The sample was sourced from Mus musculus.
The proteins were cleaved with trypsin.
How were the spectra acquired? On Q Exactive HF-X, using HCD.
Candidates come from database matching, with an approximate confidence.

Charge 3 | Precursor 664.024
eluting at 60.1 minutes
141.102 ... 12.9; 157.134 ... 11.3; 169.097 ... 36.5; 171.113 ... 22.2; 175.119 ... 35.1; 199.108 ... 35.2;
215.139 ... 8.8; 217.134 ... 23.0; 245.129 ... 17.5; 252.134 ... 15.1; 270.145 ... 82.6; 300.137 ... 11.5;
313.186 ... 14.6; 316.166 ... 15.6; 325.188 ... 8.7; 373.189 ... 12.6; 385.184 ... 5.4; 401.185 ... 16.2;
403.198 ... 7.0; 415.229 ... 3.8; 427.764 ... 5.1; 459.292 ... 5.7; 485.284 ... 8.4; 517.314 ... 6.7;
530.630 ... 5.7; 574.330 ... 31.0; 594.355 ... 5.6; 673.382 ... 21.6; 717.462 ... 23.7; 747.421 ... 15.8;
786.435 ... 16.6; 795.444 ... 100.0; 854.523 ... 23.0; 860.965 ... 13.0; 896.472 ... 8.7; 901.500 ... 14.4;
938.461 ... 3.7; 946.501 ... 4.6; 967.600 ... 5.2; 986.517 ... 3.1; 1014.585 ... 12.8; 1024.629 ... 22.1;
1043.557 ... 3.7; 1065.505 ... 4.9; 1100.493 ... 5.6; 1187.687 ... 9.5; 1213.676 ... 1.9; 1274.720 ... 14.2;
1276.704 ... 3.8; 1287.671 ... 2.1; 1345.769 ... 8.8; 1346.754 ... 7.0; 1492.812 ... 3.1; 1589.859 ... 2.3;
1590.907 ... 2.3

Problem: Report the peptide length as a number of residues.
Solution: It has 18 residues.

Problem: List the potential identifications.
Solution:
#1 TPAMPFASYGLHTSLLKR, confident

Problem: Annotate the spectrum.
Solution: 141.102 -> int PA-CO, 169.097 -> int PA, 171.113 -> a2, 175.119 -> y1, 199.108 -> b2, 217.134 -> int PF-CO, 245.129 -> int PF, 252.134 -> b3-H2O, 270.145 -> b3, 300.137 -> int PAM, 316.166 -> int PFA, 373.189 -> a4, 401.185 -> b4, 403.198 -> int PFAS, 427.764 -> y7++, 673.382 -> y12++, 717.462 -> y6, 786.435 -> y14-H2O++, 795.444 -> y14++, 854.523 -> y7, 860.965 -> y15++, 967.600 -> y8, 1024.629 -> y9, 1187.687 -> y10, 1274.720 -> y11, 1345.769 -> y12
Another precursor seems to contribute: IAQLEAELALQK, 2+, precursor 663.89. Ions: 313.186 -> b3, 459.292 -> y4, 901.500 -> y8, 1014.585 -> y9, 1213.676 -> y11